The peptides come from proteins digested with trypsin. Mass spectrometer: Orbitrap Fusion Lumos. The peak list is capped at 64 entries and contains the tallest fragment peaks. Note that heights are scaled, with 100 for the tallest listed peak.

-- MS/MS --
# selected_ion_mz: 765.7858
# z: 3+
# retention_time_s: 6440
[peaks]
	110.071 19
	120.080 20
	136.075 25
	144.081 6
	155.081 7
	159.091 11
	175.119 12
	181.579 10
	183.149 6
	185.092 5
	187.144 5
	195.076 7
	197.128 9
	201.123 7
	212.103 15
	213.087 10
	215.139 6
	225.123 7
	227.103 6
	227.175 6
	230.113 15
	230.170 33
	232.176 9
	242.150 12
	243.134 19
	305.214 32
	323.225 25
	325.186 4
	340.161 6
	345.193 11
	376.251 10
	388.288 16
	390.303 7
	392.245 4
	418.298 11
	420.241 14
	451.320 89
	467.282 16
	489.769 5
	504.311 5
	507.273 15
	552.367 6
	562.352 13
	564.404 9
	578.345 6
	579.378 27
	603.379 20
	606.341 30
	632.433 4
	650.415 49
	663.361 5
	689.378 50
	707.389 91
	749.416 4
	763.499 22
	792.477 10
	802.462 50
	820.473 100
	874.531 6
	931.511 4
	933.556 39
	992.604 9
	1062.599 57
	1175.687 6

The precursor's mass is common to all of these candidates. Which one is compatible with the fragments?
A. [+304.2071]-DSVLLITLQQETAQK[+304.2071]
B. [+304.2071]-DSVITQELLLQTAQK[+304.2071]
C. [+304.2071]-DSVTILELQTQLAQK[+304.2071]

Option C.

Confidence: confident
What each peak is:
820.473 b5+
707.389 b4+
451.320 y1+
1062.599 b7+
689.378 b4-H2O+
802.462 b5-H2O+
650.415 y3+
933.556 b6+
305.214 cleaved tag
606.341 b3+
579.378 y2+
763.499 y4+
243.134 int. LE
507.273 b2+
212.103 int. QT-H2O
230.113 int. QT
420.241 b1+
562.352 y2-NH3+
242.150 int. LQ
792.477 a5+
197.128 int. TI-H2O
992.604 y6+
225.123 int. LE-H2O
201.123 int. VT
1175.687 b8+
215.139 int. TI
874.531 y5-NH3+
227.175 int. IL
578.345 a3+
187.144 int. TI-CO
392.245 a1+